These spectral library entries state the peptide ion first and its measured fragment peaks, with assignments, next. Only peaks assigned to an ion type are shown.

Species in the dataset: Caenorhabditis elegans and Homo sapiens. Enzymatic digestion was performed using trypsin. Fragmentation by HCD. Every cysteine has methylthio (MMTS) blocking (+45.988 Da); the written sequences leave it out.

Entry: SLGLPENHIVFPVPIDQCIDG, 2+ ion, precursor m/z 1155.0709
[169.134,8] [internal PV-CO]
[173.129,17] [a2]
[183.149,34] [internal LP-CO]
[191.066,8] [y2]
[197.129,9] [internal PV]
[201.123,20] [b2]
[211.144,24] [internal LP]
[235.093,16] [internal CI-CO]
[244.093,40] [internal EN]
[258.145,59] [b3]
[263.088,13] [internal CI]
[326.171,67] [internal PID]
[341.145,9] [internal PEN]
[391.146,8] [internal QCI]
[393.089,42] [internal DQC]
[454.229,66] [internal LPEN]
[506.174,17] [internal IDQC]
[591.288,21] [internal PENHI]
[603.227,47] [internal PIDQC]
[690.358,29] [internal PENHIV]
[716.310,25] [internal PIDQCI]
[820.432,13] [a8]
[848.425,47] [b8]
[906.369,70] [y8]
[933.514,20] [a9]
[944.492,9] [b9-NH3]
[961.509,60] [b9]
[1032.588,9] [a10]
[1042.564,7] [b10-H2O]
[1043.555,11] [b10-NH3]
[1060.578,85] [b10]
[1102.491,11] [y10]
[1179.655,11] [a11]
[1190.631,9] [b11-NH3]
[1207.647,81] [b11]
[1249.557,14] [y11]
[1304.702,11] [b12]
[1375.771,14] [a13]
[1376.777,16] [a13 isotope]
[1386.743,8] [b13-NH3]
[1403.769,100] [b13]
[1613.910,8] [b15]
[1614.908,9] [b15 isotope]
[1728.928,8] [b16]
[1938.913,7] [y17]
Probability correct: 0.99

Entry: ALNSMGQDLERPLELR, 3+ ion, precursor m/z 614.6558
[157.134,100] [a2]
[158.092,3] [y1-NH3]
[174.087,8] [internal NS-CO]
[175.119,27] [y1]
[184.072,4] [internal NS-H2O]
[185.129,30] [b2]
[186.087,3] [internal GQ]
[202.082,13] [internal NS]
[228.135,8] [internal LN]
[271.177,6] [a3]
[288.203,50] [y2]
[299.171,7] [b3]
[368.193,4] [b4-H2O]
[386.203,5] [b4]
[392.245,5] [y6^2+]
[513.309,17] [y8^2+]
[570.824,6] [y9^2+]
[627.382,14] [y5]
[634.852,5] [y10^2+]
[663.362,69] [y11^2+]
[728.882,30] [y12^2+]
[763.393,4] [y13-H2O^2+]
[763.893,4] [y13-H2O^2+ isotope]
[766.457,3] [y6-NH3]
[772.398,47] [y13^2+]
[783.485,3] [y6]
[820.414,9] [y14-H2O^2+]
[820.909,28] [y14-NH3^2+]
[829.419,75] [y14^2+]
[895.499,5] [y7-NH3]
[1008.587,3] [y8-NH3]
[1123.613,5] [y9-NH3]
[1308.696,3] [y11-NH3]
Probability correct: 0.99